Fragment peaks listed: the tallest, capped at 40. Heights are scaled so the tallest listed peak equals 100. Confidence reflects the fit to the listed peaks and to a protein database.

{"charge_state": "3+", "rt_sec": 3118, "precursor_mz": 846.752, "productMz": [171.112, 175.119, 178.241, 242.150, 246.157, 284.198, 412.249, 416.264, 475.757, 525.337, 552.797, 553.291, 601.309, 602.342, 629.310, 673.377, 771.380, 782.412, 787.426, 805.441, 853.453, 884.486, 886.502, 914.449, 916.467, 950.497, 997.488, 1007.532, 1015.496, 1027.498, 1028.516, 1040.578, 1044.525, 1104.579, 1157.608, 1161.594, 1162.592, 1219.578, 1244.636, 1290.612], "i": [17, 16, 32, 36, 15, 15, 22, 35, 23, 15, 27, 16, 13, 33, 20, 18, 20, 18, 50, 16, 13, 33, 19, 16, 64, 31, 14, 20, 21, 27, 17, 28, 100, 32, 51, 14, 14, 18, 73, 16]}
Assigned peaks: none
Peptide call: no confident match
Neutral mass: 2537.234 Da

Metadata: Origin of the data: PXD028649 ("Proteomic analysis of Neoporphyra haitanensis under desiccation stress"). This sample is of Pyropia haitanensis origin. Experimental condition: material: thalli; treatment: desiccation to 5% relative water content. The proteins underwent trypsin digestion. Instrument = Orbitrap Fusion Lumos; fragmentation = HCD.